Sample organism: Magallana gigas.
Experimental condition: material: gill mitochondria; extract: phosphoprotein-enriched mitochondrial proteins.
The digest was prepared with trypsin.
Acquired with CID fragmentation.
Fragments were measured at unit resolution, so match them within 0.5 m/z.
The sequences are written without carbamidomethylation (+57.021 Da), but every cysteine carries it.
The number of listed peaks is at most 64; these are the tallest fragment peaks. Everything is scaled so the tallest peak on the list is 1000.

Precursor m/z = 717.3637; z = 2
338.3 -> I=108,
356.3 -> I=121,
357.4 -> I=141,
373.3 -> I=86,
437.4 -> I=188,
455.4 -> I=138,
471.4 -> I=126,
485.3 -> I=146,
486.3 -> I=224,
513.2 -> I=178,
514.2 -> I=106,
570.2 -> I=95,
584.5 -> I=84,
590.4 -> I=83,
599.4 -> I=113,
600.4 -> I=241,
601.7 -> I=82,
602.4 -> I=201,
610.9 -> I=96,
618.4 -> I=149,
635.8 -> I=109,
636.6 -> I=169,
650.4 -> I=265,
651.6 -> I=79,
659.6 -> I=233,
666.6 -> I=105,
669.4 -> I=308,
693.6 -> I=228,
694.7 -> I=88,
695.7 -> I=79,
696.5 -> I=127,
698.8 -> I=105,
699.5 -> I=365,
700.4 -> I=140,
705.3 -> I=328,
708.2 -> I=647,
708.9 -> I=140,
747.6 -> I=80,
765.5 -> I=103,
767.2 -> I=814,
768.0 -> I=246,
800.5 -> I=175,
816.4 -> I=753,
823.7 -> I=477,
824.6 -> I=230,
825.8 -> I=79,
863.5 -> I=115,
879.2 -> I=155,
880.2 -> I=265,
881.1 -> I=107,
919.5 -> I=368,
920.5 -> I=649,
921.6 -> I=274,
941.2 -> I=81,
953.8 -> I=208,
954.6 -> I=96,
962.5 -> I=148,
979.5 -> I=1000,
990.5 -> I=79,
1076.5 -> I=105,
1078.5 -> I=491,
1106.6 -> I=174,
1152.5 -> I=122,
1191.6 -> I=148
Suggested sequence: ELIVYFPMYMK (high)
Mass error: -0.4 ppm
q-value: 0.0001
Neutral mass: 1432.713 Da
Assignments: y5 at 669.4, y6 +F at 816.4, y7 +Y at 979.5, y8 +V at 1078.5, y9 +I at 1191.6, b3 +ELI at 356.3, b4 +V at 455.4, b5 +Y at 618.4, b6 +F at 765.5, y7-17 at 962.5, b3-18 at 338.3, b4-18 at 437.4, b5-18 at 600.4, b6-18 at 747.6, p-18^2 at 708.2